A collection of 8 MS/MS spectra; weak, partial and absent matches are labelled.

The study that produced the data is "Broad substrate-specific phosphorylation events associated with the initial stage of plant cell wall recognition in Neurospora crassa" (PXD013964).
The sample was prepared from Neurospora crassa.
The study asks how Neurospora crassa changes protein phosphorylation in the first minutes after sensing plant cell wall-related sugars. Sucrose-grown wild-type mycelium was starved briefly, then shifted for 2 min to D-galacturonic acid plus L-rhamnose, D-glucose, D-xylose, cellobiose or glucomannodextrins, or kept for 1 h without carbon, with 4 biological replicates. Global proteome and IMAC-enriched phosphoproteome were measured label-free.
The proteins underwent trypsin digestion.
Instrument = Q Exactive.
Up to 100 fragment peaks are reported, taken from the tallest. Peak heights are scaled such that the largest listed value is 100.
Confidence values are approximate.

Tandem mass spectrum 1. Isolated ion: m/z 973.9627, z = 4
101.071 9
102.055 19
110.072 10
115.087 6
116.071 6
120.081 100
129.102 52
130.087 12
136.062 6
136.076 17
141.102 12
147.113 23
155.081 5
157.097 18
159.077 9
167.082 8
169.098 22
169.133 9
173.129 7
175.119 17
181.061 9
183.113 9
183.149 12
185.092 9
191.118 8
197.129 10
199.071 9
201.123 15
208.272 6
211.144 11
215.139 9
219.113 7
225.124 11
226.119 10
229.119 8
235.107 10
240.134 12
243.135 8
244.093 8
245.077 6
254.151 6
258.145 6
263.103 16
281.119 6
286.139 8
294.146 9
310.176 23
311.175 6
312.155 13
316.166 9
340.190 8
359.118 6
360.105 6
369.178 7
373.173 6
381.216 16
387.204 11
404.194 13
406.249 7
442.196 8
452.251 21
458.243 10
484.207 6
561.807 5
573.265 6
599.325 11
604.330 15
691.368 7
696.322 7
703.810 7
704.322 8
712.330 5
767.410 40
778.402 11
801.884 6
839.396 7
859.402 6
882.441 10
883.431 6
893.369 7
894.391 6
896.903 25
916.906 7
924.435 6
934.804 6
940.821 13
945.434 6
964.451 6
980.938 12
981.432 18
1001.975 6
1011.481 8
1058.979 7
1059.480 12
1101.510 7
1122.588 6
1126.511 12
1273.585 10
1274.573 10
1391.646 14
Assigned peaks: 147.113: y1; 604.330: y6; 691.368: y7; 778.402: y8; 1391.646: y13; 696.322: y13^2; 211.144: b2; 839.396: b15^2; 896.903: b16^2; 945.434: b17^2; 1001.975: b18^2; 129.102: y1-H2O; 130.087: y1-NH3; 1101.510: b20-NH3^2; 183.149: a2; 240.134: int GLS-H2O; 258.145: int GLS; 286.139: int AVD; 312.155: int VDP; 340.190: int PLE; 102.055: imm. E; 110.072: imm. H; 120.081: imm. F; 136.076: imm. Y
Best hit: IPSPNY(+79.97)FGLSVDHAVDPLESAVLPSENWSSPSSSVK
Certainty: 65%
Also possible: IPS(+79.97)PNYFGLSVDHAVDPLESAVLPSENWSSPSSSVK [10%]; IPSPNYFGLS(+79.97)VDHAVDPLESAVLPSENWSSPSSSVK [10%]
The peaks do not settle the modification site.
Protein's organism: Neurospora crassa
Observed mass: 3891.822 Da

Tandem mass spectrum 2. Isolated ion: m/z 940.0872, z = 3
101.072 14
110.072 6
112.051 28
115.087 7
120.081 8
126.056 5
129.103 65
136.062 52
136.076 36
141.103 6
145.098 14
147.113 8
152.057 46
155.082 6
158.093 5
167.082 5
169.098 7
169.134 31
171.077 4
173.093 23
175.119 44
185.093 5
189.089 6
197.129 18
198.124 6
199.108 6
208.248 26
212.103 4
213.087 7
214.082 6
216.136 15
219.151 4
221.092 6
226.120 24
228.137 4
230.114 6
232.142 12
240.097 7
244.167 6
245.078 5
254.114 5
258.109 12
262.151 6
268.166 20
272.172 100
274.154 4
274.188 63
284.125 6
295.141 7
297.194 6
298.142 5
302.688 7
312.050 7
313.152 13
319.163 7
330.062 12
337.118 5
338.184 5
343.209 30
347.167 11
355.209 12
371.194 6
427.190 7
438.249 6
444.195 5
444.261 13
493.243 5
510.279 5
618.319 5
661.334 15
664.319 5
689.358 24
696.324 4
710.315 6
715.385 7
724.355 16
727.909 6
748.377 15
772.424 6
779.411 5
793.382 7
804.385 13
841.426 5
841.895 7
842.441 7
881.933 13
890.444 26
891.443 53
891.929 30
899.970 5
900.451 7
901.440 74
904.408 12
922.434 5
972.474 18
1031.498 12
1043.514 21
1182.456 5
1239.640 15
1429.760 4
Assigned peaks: 175.119: y1; 274.188: y2; 618.319: y6; 689.358: y7; 804.385: y8; 901.440: y9; 972.474: y10; 1043.514: y11; 1239.640: y13; 216.136: b2; 158.093: y1-NH3; 198.124: b2-H2O; 199.108: b2-NH3; 793.382: b8-H3PO4; 212.103: int ATG-H2O; 230.114: int ATG; 268.166: int PVA; 284.125: int PDA; 101.072: imm. Q
Best hit: SKPS(+79.97)QPDAQQSTDEPVAAPDATGADVR
Certainty: 35%
Also possible: S(+79.97)KPSQPDAQQSTDEPVAAPDATGADVR [35%]; SKPSQPDAQQS(+79.97)TDEPVAAPDATGADVR [15%]; SKPSQPDAQQST(+79.97)DEPVAAPDATGADVR [5%]
The peaks do not settle the modification site.
Protein's organism: Neurospora crassa
Observed mass: 2817.240 Da

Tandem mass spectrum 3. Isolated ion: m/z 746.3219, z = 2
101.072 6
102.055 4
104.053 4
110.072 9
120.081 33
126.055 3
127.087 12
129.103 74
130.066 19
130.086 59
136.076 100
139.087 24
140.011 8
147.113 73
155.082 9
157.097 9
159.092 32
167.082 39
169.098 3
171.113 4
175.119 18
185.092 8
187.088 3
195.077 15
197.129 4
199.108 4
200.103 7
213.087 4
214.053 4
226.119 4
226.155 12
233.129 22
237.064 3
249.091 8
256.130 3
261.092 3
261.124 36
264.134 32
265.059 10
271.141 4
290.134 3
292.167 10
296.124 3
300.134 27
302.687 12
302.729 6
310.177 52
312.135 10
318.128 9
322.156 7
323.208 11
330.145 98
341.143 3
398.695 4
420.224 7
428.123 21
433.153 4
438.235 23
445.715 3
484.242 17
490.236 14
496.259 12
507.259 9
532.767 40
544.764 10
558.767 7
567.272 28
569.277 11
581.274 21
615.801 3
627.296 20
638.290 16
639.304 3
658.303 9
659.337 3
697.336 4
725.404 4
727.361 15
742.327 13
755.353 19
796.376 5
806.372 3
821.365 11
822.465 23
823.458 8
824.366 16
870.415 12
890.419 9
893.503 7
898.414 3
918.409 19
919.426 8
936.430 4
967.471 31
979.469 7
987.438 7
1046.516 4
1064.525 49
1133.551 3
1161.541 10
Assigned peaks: 147.113: y1; 310.177: y2; 496.259: y3; 627.296: y4; 742.327: y5; 870.415: y6; 967.471: y7; 484.242: y7^2; 1064.525: y8; 532.767: y8^2; 261.124: b2; 428.123: b3; 129.103: y1-H2O; 130.086: y1-NH3; 292.167: y2-H2O; 1046.516: y8-H2O; 1133.551: y9-H3PO4; 567.272: y9-H3PO4^2; 615.801: y10-H3PO4^2; 330.145: b3-H3PO4; 898.414: b8-H3PO4; 233.129: a2; 697.336: parent-H3PO4^2; 226.155: int PK; 237.064: int PS(+79.97)-CO; 265.059: int PS(+79.97); 290.134: int MW-CO; 318.128: int MW; 323.208: int PPK; 433.153: int DMW; 438.235: int PPKD; 569.277: int PPKDM; 658.303: int PKDMW; 755.353: int PPKDMW; 821.365: int PKDMWY; 104.053: imm. M; 136.076: imm. Y; 159.092: imm. W
Best hit: YPS(+79.97)PPKDMWYK
Certainty: 99%
Calculated monoisotopic mass: 1490.6305 Da
Cleavages seen: 9 of 10
Protein's organism: Neurospora crassa
Observed mass: 1490.629 Da

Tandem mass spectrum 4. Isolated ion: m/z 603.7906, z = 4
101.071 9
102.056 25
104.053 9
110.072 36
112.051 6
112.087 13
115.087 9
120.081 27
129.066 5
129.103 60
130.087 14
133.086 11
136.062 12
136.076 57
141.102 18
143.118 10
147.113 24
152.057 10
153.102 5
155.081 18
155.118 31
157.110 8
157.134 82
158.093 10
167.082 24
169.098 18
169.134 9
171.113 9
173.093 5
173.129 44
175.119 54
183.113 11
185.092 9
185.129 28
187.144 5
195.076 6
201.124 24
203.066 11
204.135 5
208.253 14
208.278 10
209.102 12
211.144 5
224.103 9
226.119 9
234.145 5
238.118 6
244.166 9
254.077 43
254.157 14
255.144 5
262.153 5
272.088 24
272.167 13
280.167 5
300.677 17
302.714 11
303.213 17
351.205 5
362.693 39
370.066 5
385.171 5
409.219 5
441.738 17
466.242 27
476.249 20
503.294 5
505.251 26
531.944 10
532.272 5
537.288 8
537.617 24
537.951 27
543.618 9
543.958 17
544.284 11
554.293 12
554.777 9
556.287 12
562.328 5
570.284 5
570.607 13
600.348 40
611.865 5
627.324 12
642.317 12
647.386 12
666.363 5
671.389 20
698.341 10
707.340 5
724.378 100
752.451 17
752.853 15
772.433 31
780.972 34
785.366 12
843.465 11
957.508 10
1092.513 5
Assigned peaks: 175.119: y1; 303.213: y2; 503.294: y4; 600.348: y5; 300.677: y5^2; 671.389: y6; 772.433: y7; 843.465: y8; 957.508: y9; 185.129: b2; 157.110: y1-H2O; 158.093: y1-NH3; 157.134: a2; 244.166: a3; 102.056: imm. E; 112.087: imm. R-NH3
Best hit: ALSLAS(+79.97)TKGGSSDAENATAPAEKR
Certainty: 25%
Also possible: ALSLASTKGGS(+79.97)SDAENATAPAEKR [20%]; ALSLASTKGGSS(+79.97)DAENATAPAEKR [20%]; ALSLAST(+79.97)KGGSSDAENATAPAEKR [15%]
The peaks do not settle the modification site.
Observed mass: 2411.133 Da

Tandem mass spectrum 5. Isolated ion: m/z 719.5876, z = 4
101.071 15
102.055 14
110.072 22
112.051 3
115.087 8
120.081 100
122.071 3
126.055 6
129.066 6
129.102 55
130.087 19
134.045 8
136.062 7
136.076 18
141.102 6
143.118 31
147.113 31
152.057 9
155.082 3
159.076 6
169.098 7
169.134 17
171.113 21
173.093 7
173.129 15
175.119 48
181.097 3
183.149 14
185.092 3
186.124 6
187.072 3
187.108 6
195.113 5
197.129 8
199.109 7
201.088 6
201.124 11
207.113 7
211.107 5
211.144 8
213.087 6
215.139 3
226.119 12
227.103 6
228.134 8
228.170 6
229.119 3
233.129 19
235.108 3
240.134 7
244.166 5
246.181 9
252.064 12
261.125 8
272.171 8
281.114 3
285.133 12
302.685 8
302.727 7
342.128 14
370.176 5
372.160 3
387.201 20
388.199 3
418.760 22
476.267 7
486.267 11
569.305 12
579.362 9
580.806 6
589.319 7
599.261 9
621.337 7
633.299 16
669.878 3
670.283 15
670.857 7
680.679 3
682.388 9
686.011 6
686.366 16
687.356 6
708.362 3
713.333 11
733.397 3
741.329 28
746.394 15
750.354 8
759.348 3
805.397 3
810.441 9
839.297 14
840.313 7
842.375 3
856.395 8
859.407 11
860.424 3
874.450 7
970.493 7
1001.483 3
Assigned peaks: 175.119: y1; 387.201: y3; 486.267: y4; 633.299: y5; 746.394: y6; 874.450: y7; 970.493: y17^2; 839.297: b9; 370.176: y3-NH3; 569.305: y5-CH4SO; 682.388: y6-CH4SO; 599.261: b7-H3PO4; 670.283: b8-H3PO4; 741.329: b9-H3PO4; 101.071: imm. Q; 102.055: imm. E
Best hit: DSGRGGS(+79.97)AAPPPLKEGEDSLQIM(+15.99)VPDR
Certainty: 55%
Also possible: DS(+79.97)GRGGSAAPPPLKEGEDSLQIM(+15.99)VPDR [30%]
The peaks do not settle the modification site.
Protein's organism: Neurospora crassa
Observed mass: 2874.321 Da

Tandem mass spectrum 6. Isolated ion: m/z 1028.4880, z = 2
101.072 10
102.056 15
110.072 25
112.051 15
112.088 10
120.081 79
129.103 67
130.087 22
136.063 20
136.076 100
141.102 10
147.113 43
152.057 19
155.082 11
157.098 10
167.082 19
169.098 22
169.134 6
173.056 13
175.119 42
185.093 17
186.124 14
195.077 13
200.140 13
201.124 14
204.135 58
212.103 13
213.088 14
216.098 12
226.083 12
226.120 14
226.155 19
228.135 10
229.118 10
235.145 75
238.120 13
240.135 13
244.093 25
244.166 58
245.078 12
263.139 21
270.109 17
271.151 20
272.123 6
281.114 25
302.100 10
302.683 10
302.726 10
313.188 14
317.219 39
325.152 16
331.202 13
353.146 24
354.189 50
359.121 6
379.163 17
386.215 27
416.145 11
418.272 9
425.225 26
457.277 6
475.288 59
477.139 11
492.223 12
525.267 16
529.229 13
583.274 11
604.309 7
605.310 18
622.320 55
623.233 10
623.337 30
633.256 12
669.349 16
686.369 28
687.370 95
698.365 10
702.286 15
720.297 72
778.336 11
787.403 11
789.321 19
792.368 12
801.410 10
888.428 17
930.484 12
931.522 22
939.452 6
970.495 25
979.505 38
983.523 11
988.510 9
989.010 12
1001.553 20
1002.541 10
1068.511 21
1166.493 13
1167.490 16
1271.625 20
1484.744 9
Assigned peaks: 147.113: y1; 204.135: y2; 317.219: y3; 418.272: y4; 475.288: y5; 687.370: y7; 801.410: y8; 271.151: b2; 787.403: b8; 1001.553: b10; 129.103: y1-H2O; 130.087: y1-NH3; 186.124: y2-H2O; 457.277: y5-H2O; 669.349: y7-H2O; 354.189: b3-H2O; 425.225: b4-H2O; 698.365: b7-H2O; 983.523: b10-H2O; 1271.625: b13-H3PO4; 979.505: parent-H3PO4^2; 270.109: int PDG; 112.088: imm. R-NH3
Best hit: RNTASSVATLS(+79.97)SNPDGTLGK
Certainty: 30%
Also possible: RNT(+79.97)ASSVATLSSNPDGTLGK [25%]; RNTASSVAT(+79.97)LSSNPDGTLGK [20%]; RNTASSVATLSS(+79.97)NPDGTLGK [10%]
The peaks do not settle the modification site.
Protein's organism: Neurospora crassa
Observed mass: 2054.961 Da

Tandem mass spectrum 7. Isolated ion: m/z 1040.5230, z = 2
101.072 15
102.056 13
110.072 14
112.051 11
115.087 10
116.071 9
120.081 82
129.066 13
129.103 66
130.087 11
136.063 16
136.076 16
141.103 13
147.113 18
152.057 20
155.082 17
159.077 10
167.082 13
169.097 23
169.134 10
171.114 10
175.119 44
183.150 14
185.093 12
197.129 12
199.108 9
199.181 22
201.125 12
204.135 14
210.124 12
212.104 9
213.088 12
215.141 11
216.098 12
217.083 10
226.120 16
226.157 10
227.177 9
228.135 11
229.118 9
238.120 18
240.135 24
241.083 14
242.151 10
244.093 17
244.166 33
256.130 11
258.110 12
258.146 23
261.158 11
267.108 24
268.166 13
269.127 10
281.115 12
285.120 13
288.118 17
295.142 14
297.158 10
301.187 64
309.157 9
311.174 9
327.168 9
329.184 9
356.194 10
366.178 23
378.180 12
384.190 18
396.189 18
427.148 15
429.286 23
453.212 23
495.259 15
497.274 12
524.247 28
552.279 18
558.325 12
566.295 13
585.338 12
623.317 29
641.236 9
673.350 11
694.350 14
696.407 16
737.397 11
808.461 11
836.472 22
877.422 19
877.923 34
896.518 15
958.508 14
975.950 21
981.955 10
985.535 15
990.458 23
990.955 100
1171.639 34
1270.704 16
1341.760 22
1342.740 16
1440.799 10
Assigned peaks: 147.113: y1; 204.135: y2; 301.187: y3; 429.286: y4; 558.325: y5; 673.350: y6; 985.535: y9; 1171.639: y11; 1270.704: y12; 1440.799: y14; 129.066: b2; 216.098: b3; 129.103: y1-H2O; 130.087: y1-NH3; 285.120: b4-H2O; 384.190: b5-H2O; 101.072: a2; 102.056: imm. E
Best hit: GASSVS(+79.97)AVAVSVALQDEKPGK
Certainty: 50%
Also possible: GASS(+79.97)VSAVAVSVALQDEKPGK [50%]
The peaks do not settle the modification site.
Protein's organism: Neurospora crassa
Observed mass: 2079.031 Da

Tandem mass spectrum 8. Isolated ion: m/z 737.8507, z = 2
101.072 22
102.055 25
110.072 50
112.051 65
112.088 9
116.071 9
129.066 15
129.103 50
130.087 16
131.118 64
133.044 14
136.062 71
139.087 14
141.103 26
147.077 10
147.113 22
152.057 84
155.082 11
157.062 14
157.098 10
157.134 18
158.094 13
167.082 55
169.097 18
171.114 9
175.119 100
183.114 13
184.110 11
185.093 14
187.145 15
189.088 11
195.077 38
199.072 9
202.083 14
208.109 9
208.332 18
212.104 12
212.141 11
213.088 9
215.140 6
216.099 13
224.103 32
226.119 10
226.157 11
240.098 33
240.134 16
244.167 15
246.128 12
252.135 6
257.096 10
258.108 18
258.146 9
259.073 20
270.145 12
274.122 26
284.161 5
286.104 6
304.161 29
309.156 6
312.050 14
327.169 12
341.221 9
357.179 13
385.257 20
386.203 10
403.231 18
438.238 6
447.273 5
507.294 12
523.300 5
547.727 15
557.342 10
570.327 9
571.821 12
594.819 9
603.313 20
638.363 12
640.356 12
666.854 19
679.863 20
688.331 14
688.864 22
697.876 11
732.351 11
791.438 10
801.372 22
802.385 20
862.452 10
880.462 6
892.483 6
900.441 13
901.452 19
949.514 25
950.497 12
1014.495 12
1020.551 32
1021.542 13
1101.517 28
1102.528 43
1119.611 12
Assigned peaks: 175.119: y1; 791.438: y7; 892.483: y8; 949.514: y9; 1020.551: y10; 1119.611: y11; 189.088: b2; 158.094: y1-NH3; 438.238: y8-NH3^2; 594.819: y12-H3PO4^2; 258.108: b3-H3PO4; 357.179: b4-H3PO4; 688.864: parent-H3PO4^2; 112.088: imm. R-NH3
Best hit: STS(+79.97)VAGTNSSSIKR
Certainty: 80%
Also possible: S(+79.97)TSVAGTNSSSIKR [10%]
The peaks do not settle the modification site.
Protein's organism: Neurospora crassa
Observed mass: 1473.687 Da